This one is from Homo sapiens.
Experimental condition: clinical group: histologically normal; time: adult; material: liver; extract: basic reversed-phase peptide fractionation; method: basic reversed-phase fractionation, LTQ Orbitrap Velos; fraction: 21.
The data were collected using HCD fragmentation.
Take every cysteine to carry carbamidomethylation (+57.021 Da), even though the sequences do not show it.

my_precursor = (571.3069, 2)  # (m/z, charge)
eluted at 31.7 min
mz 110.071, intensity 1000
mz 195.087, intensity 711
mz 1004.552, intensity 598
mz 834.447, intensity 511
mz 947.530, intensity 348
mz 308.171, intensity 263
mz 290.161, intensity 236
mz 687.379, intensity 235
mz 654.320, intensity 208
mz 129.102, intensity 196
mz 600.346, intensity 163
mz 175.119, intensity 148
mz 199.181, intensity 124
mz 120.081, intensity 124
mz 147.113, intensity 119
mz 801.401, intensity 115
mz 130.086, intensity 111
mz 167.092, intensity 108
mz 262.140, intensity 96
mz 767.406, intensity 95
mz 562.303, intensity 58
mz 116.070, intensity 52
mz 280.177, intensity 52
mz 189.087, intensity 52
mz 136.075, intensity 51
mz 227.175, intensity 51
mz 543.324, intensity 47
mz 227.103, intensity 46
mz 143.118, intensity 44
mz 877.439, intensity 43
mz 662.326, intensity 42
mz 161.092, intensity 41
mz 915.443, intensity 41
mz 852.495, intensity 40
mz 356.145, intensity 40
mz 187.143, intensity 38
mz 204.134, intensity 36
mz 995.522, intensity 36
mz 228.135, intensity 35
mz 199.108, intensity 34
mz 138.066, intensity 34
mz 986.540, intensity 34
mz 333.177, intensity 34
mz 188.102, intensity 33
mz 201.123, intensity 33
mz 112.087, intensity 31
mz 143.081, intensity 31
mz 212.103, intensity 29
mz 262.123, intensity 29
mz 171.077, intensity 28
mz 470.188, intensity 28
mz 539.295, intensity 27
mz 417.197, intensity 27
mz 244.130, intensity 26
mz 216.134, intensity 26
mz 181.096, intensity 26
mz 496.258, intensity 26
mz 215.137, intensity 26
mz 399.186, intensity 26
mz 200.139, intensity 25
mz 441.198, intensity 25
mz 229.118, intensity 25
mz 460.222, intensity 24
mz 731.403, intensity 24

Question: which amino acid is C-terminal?
Arginine (R)

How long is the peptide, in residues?
Length: 11 residues.

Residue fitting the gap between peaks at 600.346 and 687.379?
Peak-to-peak difference 87.033; matches serine (S), residue mass 87.032.

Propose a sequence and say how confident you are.
HGIFSGPAISR
Confidence: confident
Lower-ranked matches: -

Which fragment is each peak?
[(110.07, "imm(H)"), (112.09, "imm(R-NH3)"), (120.08, "imm(F)"), (167.09, "a2"), (175.12, "y1"), (195.09, "b2"), (201.12, "internal-IS"), (280.18, "a3"), (290.16, "b3-H2O"), (308.17, "b3"), (543.32, "y5"), (562.30, "parent-H2O^2"), (600.35, "y6"), (687.38, "y7"), (834.45, "y8"), (947.53, "y9"), (986.54, "y10-H2O"), (1004.55, "y10")]